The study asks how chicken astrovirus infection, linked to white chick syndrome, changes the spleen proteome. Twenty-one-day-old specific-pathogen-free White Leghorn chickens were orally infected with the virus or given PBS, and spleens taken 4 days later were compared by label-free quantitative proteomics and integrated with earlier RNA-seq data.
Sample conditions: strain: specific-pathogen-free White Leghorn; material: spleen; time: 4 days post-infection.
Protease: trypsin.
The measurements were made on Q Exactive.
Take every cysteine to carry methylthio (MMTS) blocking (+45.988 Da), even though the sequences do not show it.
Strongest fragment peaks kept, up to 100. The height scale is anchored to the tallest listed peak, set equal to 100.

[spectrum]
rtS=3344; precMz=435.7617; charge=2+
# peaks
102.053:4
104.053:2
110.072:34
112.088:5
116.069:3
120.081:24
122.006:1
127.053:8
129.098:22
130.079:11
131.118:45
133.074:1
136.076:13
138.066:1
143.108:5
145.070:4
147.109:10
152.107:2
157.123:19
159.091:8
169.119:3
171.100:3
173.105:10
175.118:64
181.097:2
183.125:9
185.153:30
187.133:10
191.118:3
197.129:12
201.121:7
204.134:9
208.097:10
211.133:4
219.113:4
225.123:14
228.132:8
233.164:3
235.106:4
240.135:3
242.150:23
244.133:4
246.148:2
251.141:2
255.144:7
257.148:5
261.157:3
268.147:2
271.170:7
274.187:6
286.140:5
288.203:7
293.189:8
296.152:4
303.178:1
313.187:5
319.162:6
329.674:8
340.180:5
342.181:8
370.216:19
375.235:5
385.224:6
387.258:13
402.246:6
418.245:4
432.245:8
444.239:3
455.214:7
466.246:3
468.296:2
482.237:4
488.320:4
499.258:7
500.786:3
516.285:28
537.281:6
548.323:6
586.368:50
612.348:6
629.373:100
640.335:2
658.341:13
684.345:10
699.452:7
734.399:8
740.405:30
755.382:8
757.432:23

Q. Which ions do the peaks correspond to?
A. Imm-R-NH3 = 112.09, y1 = 175.12, b2-NH3 = 225.12, b2 = 242.15, y2 = 288.20, y3-NH3 = 385.22, y3 = 402.25, y4-NH3 = 499.26, y4 = 516.29, y5-NH3 = 612.35, y5 = 629.37, y6-NH3 = 740.41, y6 = 757.43

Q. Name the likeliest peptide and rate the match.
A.
1) LQLNNLR: secure, 99%

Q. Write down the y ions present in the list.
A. y1, y2, y3, y4, y5 and y6.

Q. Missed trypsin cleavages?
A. Missed sites: 0.